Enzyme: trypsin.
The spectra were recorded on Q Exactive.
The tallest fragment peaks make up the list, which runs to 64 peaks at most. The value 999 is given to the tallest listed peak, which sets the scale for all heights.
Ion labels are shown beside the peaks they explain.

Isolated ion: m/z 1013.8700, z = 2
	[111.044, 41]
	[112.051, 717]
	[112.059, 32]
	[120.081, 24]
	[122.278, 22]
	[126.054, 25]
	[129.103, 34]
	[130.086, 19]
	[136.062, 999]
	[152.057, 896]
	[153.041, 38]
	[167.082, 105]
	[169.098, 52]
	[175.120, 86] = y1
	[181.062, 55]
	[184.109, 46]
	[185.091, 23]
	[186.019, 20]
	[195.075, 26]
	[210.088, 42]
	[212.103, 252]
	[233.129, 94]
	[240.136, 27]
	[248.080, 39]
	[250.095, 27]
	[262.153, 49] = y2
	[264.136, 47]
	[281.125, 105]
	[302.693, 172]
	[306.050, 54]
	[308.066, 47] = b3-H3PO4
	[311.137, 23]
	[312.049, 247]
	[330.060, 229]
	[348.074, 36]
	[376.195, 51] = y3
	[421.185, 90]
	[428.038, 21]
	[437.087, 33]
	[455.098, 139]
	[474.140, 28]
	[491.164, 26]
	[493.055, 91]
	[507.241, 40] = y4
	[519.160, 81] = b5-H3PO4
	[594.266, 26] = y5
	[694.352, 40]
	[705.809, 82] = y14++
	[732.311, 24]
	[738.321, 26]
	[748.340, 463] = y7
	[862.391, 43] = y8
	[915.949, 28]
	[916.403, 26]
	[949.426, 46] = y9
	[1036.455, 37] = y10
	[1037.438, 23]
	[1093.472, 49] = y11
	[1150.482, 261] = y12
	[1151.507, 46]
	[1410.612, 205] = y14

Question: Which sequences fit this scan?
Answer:
* S[Phospho]AS[Phospho]PNPYGGSSNPGSMNSR: secure

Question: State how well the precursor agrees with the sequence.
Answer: Taking 1013.8717 as the calculated m/z, the error equals -1.7 ppm.

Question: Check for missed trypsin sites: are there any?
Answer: Missed sites: 0.

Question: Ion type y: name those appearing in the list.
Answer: y1, y2, y3, y4, y5, y7, y8, y9, y10, y11, y12 and y14.